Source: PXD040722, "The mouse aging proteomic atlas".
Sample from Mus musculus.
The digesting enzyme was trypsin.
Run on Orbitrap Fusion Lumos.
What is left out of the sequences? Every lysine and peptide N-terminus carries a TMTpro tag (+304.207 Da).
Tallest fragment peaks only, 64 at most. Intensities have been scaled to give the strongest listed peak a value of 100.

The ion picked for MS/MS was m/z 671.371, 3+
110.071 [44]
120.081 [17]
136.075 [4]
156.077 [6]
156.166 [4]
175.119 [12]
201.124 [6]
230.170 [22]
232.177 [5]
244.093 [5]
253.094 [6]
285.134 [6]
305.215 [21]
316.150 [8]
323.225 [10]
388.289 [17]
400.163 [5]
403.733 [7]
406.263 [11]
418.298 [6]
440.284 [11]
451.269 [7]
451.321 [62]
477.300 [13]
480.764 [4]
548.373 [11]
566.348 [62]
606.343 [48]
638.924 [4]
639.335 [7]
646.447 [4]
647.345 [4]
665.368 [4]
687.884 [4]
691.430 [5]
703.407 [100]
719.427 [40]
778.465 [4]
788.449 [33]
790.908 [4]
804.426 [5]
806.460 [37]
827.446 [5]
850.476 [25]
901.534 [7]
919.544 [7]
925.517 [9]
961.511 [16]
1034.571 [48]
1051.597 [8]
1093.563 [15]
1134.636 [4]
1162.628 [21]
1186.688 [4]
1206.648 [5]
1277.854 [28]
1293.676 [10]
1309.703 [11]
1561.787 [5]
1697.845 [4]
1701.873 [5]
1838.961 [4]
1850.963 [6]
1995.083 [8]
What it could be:
1. TAELSLDQFHDK: very high
Molecular formula: C77[13C]14H144N18[15N]4O28; Protein match: Calnexin (Canx, P35564); Residues: 172-183; Species: Mus musculus; Measured neutral mass: 2011.091 Da; Order not fixed by the main ion series: none
Labelled peaks: 703.41 -> y3+, 451.32 -> y1+, 566.35 -> y2+, 606.34 -> b3+, 1034.57 -> b7+, 110.07 -> H immonium, 719.43 -> b4+, 806.46 -> b5+, 788.45 -> b5-H2O+, 850.48 -> y4+, 305.22 -> cleaved tag, 1162.63 -> b8+, 120.08 -> F immonium, 961.51 -> y5-NH3+, 1093.56 -> y6+, 477.30 -> b2+, 406.26 -> b1+, 1309.70 -> b9+, 1293.68 -> y8+, 316.15 -> int(SLD), 901.53 -> b6-H2O+, 919.54 -> b6+, 285.13 -> int(FH), 201.12 -> int(LS), 253.09 -> int(HD), 691.43 -> a4+, 244.09 -> int(DQ), 1561.79 -> b11+, 1206.65 -> y7+, 400.16 -> int(FHD), 647.35 -> y8++, 480.76 -> y5-H2O++, 1134.64 -> a8+, 665.37 -> precursor-H2O+++, 778.47 -> a5+